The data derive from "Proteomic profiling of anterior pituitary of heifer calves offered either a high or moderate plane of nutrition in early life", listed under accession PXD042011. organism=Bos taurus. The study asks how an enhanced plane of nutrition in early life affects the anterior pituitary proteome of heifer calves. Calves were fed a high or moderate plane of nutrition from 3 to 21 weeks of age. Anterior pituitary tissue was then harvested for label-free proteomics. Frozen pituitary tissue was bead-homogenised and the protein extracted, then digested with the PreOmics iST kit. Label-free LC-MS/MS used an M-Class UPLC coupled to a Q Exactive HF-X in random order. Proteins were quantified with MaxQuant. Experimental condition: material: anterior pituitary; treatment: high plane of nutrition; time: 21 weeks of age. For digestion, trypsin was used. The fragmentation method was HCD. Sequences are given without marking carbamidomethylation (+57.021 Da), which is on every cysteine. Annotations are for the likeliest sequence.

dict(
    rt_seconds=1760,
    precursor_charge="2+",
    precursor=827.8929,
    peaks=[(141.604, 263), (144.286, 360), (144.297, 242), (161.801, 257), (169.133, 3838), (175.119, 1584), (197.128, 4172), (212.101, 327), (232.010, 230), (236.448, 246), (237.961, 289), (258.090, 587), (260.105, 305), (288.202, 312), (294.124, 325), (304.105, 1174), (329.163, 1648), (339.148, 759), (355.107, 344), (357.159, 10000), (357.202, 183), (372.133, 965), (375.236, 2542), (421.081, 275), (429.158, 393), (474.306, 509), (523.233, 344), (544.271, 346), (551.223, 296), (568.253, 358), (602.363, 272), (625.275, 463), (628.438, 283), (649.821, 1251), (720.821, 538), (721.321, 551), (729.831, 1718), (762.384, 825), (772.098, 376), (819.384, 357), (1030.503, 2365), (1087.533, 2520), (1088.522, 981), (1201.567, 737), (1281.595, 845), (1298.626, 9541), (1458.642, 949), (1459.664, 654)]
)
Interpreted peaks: 175.119 [y1]; 288.202 [y2]; 375.236 [y3]; 474.306 [y4]; 602.363 [y5]; 762.384 [y6]; 1030.503 [y9]; 1087.533 [y10]; 544.271 [y10++]; 1201.567 [y11]; 1298.626 [y12]; 649.821 [y12++]; 1458.642 [y13]; 729.831 [y13++]; 197.128 [b2]; 357.159 [b3]; 568.253 [b5]; 625.275 [b6]; 1281.595 [y12-NH3]; 720.821 [y13-H2O++]; 721.321 [y13-NH3++]; 339.148 [b3-H2O]; 551.223 [b5-NH3]; 169.133 [a2]; 329.163 [a3]; 819.384 [p-NH3++]; 212.101 [int. PN]; 258.090 [int. CP]; 260.105 [int. VC]; 372.133 [int. CPN]; 429.158 [int. CPNG]
Call: PVCPNGPGNCQVSLR (confidence 0.99)
Modified residues: only the fixed ones
Matched intensity: 88%
Backbone bonds with an ion: 11 of 14
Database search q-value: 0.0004
Termini: one end was not made by the enzyme
Residues the ladder does not order: P1-V2, P7-N9